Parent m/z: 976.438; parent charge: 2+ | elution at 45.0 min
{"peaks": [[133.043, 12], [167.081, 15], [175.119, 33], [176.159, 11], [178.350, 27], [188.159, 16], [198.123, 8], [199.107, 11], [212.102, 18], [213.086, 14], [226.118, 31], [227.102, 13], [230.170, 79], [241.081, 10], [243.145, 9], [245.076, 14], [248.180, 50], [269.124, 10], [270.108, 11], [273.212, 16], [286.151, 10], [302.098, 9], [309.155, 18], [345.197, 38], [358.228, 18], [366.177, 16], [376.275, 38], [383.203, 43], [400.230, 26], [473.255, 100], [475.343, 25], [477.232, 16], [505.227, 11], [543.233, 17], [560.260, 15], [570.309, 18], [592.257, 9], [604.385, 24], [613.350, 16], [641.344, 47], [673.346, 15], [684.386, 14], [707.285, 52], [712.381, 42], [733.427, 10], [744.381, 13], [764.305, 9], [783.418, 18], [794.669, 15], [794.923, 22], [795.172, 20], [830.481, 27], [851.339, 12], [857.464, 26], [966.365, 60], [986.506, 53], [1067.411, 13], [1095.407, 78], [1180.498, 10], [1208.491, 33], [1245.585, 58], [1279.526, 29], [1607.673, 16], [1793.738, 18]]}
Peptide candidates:
1. (+229.16)-DC(+57.02)SDGSDELALC(+57.02)PQR	secure
Elemental formula: C74[13C]4H127N22[15N]O31S2 | Matched intensity: 53% | Cleavages seen: 13 of 14 | Protein match: Low-density lipoprotein receptor-related protein 2 (LRP2, P98164) | Residues: 3537-3551 | Protein's organism: Homo sapiens | Measured neutral mass: 1950.861 Da | Order taken from the database: P13-Q14
Peaks accounted for: {"133.043": "C(cam) immonium", "175.119": "y1", "198.123": "int(PQ-CO)", "226.118": "int(PQ)", "230.170": "cleaved tag", "245.076": "int(DE)", "286.151": "y2-NH3", "345.197": "b1", "383.203": "y3-NH3", "400.230": "y3", "477.232": "a2", "505.227": "b2", "543.233": "y4-NH3", "560.260": "y4", "592.257": "b3", "673.346": "y5", "707.285": "b4", "744.381": "y6", "764.305": "b5", "851.339": "b6", "857.464": "y7", "966.365": "b7", "986.506": "y8", "1067.411": "a8", "1095.407": "b8", "1180.498": "a9", "1208.491": "b9", "1245.585": "y11", "1279.526": "b10", "1607.673": "y14"}

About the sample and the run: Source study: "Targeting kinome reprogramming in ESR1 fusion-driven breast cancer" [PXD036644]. Species listed for the study: Homo sapiens and Mus musculus. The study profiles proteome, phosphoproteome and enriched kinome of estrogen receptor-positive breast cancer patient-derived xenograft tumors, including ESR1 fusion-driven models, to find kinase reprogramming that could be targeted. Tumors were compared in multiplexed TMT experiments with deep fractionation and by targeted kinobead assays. Recorded for this sample: material: patient-derived xenograft tumor; clinical group: ER-positive breast cancer; fraction: 04. The digestion used trypsin. How were the spectra acquired? On LTQ Orbitrap, using HCD.